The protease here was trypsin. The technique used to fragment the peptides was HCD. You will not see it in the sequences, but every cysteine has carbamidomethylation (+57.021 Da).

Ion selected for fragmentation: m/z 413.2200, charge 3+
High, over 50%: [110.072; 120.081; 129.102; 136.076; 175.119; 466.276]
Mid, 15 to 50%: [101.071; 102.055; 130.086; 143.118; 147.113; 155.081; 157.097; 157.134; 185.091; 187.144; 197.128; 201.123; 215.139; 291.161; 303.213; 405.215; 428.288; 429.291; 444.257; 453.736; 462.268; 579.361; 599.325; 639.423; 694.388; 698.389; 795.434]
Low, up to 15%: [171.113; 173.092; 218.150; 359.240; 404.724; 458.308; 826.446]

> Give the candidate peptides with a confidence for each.
EALETDLYKR (confidence 85%); alternatively ELSAEELYKR (confidence 15%)
The evidence is split between these peptides.

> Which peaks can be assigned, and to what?
y1: 175.119
y2: 303.213
y3: 466.276
y4: 579.361
y5: 694.388
y6: 795.434
y7-H2O 2+: 453.736
a1: 102.055
a2: 173.092
immonium Y: 136.076

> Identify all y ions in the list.
y1, y2, y3, y4, y5 and y6.